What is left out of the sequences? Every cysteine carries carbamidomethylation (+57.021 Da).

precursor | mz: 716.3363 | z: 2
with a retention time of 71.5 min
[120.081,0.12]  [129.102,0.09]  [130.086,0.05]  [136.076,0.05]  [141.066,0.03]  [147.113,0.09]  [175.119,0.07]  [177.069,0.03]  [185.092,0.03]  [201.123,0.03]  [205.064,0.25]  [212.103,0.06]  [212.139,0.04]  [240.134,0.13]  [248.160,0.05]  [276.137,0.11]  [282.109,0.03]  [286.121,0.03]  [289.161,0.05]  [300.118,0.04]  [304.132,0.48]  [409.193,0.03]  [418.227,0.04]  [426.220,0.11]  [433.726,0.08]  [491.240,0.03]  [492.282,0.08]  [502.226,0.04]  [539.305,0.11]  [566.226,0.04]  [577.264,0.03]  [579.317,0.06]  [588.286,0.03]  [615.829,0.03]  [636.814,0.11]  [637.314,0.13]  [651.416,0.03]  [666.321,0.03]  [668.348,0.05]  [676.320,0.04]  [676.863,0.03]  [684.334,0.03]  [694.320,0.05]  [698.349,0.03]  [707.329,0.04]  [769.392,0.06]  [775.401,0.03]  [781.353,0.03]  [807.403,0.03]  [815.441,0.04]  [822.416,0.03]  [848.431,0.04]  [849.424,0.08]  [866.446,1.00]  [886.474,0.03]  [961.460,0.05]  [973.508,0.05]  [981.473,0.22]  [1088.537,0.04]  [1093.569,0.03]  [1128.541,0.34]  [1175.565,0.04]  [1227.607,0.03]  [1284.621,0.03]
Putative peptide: M[+15.9949]GVFDPTEIHNR
ID confidence: very strong
Chemical formula: C61H94N18O20S
Calculated mass: 1430.6612 Da
Bonds covered: 11 of 11
Protein: Protein cornichon homolog 4 (CNIH4, Q9P003)
Species: Homo sapiens
Identified fragments: 120.081 is imm F, 141.066 is b2-64, 175.119 is y1, 177.069 is a2, 205.064 is b2, 240.134 is b3-64, 276.137 is a3, 286.121 is b3-18, 289.161 is y2, 304.132 is b3, 409.193 is y3-17, 426.220 is y3, 433.726 is y7^2+, 491.240 is y8^2+, 502.226 is b5-64, 539.305 is y4, 566.226 is b5, 668.348 is y5, 684.334 is prec-64^2+, 707.329 is prec-18^2+, 769.392 is y6, 848.431 is y7-18, 849.424 is y7-17, 866.446 is y7, 981.473 is y8, 1128.541 is y9, 1227.607 is y10, 1284.621 is y11

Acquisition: The origin of the sample is Homo sapiens. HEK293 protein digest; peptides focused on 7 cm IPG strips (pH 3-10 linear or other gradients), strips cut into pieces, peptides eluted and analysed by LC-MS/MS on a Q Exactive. Ions fragmented via HCD.